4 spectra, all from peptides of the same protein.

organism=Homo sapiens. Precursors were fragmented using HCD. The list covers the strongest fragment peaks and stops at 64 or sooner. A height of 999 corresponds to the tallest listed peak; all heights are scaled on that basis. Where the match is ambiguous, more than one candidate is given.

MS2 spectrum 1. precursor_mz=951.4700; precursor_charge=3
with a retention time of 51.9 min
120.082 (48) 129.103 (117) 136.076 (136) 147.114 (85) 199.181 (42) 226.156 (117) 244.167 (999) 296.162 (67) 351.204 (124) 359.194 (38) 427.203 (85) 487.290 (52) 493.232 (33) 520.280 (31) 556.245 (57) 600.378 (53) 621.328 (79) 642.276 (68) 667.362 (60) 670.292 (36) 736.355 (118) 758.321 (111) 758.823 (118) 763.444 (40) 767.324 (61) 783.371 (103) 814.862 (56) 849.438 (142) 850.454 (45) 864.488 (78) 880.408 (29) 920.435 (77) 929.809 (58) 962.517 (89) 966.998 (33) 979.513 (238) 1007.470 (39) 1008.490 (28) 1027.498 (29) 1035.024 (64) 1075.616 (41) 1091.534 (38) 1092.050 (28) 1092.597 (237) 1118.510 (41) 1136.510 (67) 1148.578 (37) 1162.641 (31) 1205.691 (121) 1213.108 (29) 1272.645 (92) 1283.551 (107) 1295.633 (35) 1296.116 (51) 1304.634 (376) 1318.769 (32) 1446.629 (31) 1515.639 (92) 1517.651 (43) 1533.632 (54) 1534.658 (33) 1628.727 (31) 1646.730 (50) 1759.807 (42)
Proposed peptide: QIAMENIHSEMYSLLIDTYIKDPK - 90%
What each peak is:
  147.114 y1
  244.167 y2
  359.194 y3
  487.290 y4
  600.378 y5
  763.444 y6
  864.488 y7
  979.513 y8
  1092.597 y9
  1205.691 y10
  1318.769 y11
  850.454 y14^2
  1534.658 b13
  129.103 y1-18
  226.156 y2-18
  296.162 b3-17
  427.203 b4-17
  556.245 b5-17
  670.292 b6-17
  783.371 b7-17
  920.435 b8-17
  1007.470 b9-17
  1136.510 b10-17
  1517.651 b13-17
  493.232 int. IDTY
  520.280 int. YIKD
  136.076 imm. Y

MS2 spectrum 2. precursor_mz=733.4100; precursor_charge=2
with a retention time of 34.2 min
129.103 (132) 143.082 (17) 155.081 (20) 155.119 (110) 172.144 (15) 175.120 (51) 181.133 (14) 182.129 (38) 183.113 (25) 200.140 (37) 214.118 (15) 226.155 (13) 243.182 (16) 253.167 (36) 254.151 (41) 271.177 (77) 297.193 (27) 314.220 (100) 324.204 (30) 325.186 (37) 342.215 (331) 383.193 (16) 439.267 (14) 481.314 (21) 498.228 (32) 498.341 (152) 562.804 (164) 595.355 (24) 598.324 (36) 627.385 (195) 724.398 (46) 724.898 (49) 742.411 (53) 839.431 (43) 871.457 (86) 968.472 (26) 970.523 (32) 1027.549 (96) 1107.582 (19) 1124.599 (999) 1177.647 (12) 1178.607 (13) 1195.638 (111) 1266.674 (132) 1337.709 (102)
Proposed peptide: KAAAPGVEDEPLLR - 90%
What each peak is:
  175.120 y1
  498.341 y4
  627.385 y5
  742.411 y6
  871.457 y7
  970.523 y8
  1027.549 y9
  1124.599 y10
  562.804 y10^2
  1195.638 y11
  598.324 y11^2
  1266.674 y12
  1337.709 y13
  200.140 b2
  271.177 b3
  342.215 b4
  439.267 b5
  595.355 b7
  724.398 b8
  839.431 b9
  968.472 b10
  1178.607 b12
  481.314 y4-17
  1107.582 y10-17
  182.129 b2-18
  183.113 b2-17
  253.167 b3-18
  254.151 b3-17
  324.204 b4-18
  325.186 b4-17
  172.144 a2
  243.182 a3
  314.220 a4
  724.898 precursor-17^2
  143.082 int. AA
  155.081 int. PG
  214.118 int. AAA
  383.193 int. PGVE

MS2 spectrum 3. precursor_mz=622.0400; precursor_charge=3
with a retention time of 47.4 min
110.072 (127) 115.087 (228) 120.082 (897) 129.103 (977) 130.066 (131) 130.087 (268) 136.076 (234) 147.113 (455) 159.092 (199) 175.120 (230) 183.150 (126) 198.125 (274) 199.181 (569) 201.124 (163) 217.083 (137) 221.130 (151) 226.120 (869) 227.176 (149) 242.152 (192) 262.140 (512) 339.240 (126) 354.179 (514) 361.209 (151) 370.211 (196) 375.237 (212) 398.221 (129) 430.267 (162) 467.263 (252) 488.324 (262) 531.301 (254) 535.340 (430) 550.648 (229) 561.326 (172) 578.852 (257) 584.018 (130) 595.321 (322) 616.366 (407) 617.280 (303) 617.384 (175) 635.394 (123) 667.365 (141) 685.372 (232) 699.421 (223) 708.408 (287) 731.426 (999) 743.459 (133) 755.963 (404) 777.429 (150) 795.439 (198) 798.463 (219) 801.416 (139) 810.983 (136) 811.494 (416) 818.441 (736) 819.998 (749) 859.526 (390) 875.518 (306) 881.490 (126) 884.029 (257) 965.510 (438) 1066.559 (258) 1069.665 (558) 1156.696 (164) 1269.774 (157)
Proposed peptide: PQQLQLSPLKGLSLVDK - 90%
What each peak is:
  147.113 y1
  262.140 y2
  361.209 y3
  561.326 y5
  731.426 y7
  859.526 y8
  430.267 y8^2
  1069.665 y10
  535.340 y10^2
  1156.696 y11
  578.852 y11^2
  1269.774 y12
  635.394 y12^2
  699.421 y13^2
  755.963 y14^2
  819.998 y15^2
  884.029 y16^2
  226.120 b2
  354.179 b3
  467.263 b4
  595.321 b5
  708.408 b6
  795.439 b7
  129.103 y1-18
  130.087 y1-17
  810.983 y15-18^2
  875.518 y16-17^2
  777.429 b7-18
  198.125 a2
  616.366 precursor-17^3
  201.124 int. LS
  242.152 int. QL
  339.240 int. PLK
  370.211 int. QQL

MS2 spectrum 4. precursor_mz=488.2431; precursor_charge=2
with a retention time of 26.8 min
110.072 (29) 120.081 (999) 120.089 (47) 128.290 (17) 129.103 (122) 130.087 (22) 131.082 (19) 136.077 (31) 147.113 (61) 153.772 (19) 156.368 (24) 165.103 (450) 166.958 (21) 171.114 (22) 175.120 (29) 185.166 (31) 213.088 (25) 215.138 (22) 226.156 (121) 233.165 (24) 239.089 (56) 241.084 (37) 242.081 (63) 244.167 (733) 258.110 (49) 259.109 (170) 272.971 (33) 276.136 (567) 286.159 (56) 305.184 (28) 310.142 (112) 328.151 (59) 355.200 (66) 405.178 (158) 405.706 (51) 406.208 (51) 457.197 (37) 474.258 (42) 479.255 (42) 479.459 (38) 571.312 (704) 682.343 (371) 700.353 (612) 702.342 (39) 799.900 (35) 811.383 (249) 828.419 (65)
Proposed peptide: FQEPTEPK - 99%
What each peak is:
  147.113 y1
  244.167 y2
  474.258 y4
  571.312 y5
  286.159 y5^2
  700.353 y6
  828.419 y7
  276.136 b2
  405.178 b3
  129.103 y1-18
  130.087 y1-17
  226.156 y2-18
  355.200 y3-18
  682.343 y6-18
  811.383 y7-17
  405.706 y7-18^2
  259.109 b2-17
  258.110 int. QE
  310.142 int. EPT-18
  328.151 int. EPT
  457.197 int. EPTE
  120.081 imm. F
  406.208 y7-18^2 iso1

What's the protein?
Ribonucleoside-diphosphate reductase subunit M2 (RRM2, P31350).

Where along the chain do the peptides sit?
PQQLQLSPLKGLSLVDK (14-30), FQEPTEPK (52-59), KAAAPGVEDEPLLR (61-74), QIAMENIHSEMYSLLIDTYIKDPK (165-188).

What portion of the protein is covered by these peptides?
Out of 389 residues, 63; that is 16%.